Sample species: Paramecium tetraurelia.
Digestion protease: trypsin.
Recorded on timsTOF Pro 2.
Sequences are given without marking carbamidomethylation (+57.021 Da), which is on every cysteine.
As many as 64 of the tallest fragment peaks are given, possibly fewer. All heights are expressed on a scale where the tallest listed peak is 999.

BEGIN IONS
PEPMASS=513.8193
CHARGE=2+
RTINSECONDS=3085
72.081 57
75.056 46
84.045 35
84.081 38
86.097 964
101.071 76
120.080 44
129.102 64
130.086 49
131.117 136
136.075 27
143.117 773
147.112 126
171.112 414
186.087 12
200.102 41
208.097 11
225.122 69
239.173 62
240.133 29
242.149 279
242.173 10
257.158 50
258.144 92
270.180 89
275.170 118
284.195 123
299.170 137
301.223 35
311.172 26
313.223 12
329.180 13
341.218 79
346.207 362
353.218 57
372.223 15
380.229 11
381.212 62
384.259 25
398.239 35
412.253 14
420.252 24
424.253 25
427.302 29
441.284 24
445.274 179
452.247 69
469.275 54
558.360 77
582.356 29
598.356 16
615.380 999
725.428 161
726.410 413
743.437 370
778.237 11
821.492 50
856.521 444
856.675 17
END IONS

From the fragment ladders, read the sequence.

Taking the precursor at m/z 513.8193 with its charge of 2+, we get a neutral mass of 1025.624 Da.

y series, reading in from the C-terminus, initial value water plus a proton (19.018):
y1 147.112: +128.094 = K
y2 275.170: +128.058 = Q
y3 346.207: +71.037 = A
y4 445.274: +99.067 = V
y5 558.360: +113.086 = L/I
y6 615.380: +57.020 = G
y7 743.437: +128.057 = Q
y8 856.521: +113.084 = L/I
From: last y ion; to: whole peptide (MH+); difference: 170.11 = a gap that could be A + V, or G + L/I

For the b series, read from the N-terminus and start from a proton (1.007):
b2 171.112: +170.105 = a gap that could be A + V, or G + L/I
b3 284.195: +113.083 = L/I
b4 412.253: +128.058 = Q
b5 469.275: +57.022 = G
b6 582.356: +113.081 = L/I

From these steps alone: [170.105]LQGLVAQK. L stands for leucine or isoleucine, which have the same mass.

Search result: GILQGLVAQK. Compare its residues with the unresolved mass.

170.105: GI, 170.106 by calculation
The peptide's calculated mass is 1025.623 Da.

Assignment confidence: 0.99
Ions assigned:
72.081 Imm-V
84.045 Imm-Q-NH3
84.081 Imm-K-NH3
86.097 Imm-L/I
101.071 Imm-Q
129.102 y1-H2O
130.086 y1-NH3
143.117 a2
147.112 y1
171.112 b2
186.087 internal QG
200.102 internal AQ
242.149 internal LQ
257.158 y2-H2O
258.144 y2-NH3
270.180 internal GLV
275.170 y2
284.195 b3
299.170 internal LQG
329.180 y3-NH3
341.218 internal GLVA
346.207 y3
372.223 y7^2
384.259 a4
398.239 internal QGLV
412.253 b4
420.252 y8-NH3^2
445.274 y4
452.247 b5-NH3
469.275 b5
558.360 y5
582.356 b6
598.356 y6-NH3
615.380 y6
726.410 y7-NH3
743.437 y7
856.521 y8